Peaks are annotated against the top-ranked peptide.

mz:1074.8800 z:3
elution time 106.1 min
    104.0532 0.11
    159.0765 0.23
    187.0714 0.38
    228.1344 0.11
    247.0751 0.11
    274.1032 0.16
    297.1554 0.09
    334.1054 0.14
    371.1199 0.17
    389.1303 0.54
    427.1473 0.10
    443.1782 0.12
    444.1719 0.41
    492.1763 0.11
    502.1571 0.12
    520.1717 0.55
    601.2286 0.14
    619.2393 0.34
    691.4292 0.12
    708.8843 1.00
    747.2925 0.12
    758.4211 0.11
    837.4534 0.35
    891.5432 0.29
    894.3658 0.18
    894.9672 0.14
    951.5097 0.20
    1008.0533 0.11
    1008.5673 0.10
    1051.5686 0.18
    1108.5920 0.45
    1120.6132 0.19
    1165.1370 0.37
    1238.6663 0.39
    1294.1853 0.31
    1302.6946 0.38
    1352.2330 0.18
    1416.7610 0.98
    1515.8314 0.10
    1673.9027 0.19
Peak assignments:
- imm. M, 104.05
- a2, 159.08
- b2, 187.07
- VQ internal, 228.13
- DM internal, 247.08
- b3, 274.10
- PAQ internal, 297.16
- SDM internal, 334.11
- b4-18, 371.12
- b4, 389.13
- a5, 492.18
- b5-18, 502.16
- b5, 520.17
- b6-18, 601.23
- b6, 619.24
- y5, 691.43
- y13^2+, 708.88
- b7, 747.29
- y14^2+, 758.42
- y16^2+, 837.45
- y7, 891.54
- b8, 894.37
- y17^2+, 894.97
- y18^2+, 951.51
- y19^2+, 1008.05
- y20^2+, 1051.57
- y21^2+, 1108.59
- y10, 1120.61
- y22^2+, 1165.14
- y23^2+, 1238.67
- y24-17^2+, 1294.19
- y24^2+, 1302.69
- y25^2+, 1352.23
- y13, 1416.76
- y14, 1515.83
- y16, 1673.90
Candidate: DASDMVQFINSILDGTVPAQGGDSIFQRLK (secure, 99%)
Mods: none
Calculated mass: 3221.6027 Da
Mass error: +4.8 ppm
Backbone bonds with an ion: 18 of 29
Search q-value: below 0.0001
Protein match: Protein disulfide-isomerase TMX3 (Tmx3, Q8BXZ1)
Residues whose order the peaks leave open: D1-A2, G15-T16, P18-Q20, G21-D23, S24-I25, F26-K30

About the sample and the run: organism=Mus musculus. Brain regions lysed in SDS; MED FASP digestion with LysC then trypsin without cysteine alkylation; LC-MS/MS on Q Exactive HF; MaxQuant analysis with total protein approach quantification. enzyme=trypsin. Measured on Q Exactive HF (HCD).